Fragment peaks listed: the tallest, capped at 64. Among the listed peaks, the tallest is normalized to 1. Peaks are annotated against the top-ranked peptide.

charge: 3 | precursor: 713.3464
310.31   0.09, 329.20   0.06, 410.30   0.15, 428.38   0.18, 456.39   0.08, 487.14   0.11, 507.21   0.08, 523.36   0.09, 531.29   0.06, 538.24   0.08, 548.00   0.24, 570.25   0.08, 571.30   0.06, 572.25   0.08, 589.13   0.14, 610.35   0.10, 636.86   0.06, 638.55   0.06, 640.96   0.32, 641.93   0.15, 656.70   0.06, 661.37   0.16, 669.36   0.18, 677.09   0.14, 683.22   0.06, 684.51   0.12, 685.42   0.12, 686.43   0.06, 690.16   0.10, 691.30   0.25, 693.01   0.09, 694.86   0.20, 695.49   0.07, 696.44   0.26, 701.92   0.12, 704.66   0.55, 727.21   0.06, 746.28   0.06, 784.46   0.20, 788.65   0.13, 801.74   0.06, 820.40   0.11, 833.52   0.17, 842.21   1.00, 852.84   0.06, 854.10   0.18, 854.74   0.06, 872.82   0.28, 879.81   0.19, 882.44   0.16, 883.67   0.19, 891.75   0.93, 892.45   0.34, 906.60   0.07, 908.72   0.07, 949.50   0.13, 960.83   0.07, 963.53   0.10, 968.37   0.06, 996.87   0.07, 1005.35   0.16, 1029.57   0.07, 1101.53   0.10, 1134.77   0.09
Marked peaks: {"y6": 661.37, "y8++": 410.30, "y9": 906.60, "y14++": 727.21, "y15++": 784.46, "y16++": 842.21, "y17++": 891.75, "y19++": 1005.35, "b5": 456.39, "b17++": 854.10, "b19++": 960.83, "b7-NH3": 669.36, "b14-H2O++": 694.86, "a4": 329.20}
Assignment: AGN(deam)LVDDFKVGDSSADNLTAK
Confidence: favoured
Could also be: none found
Precursor neutral mass: 2137.017 Da

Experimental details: Species listed for the study: Bathymodiolus thermophilus and Bathymodiolus azoricus. The sample: material: gill tissue. Enzymatic digestion was performed using trypsin. Low-resolution MS/MS; allow 0.5 m/z on fragment masses.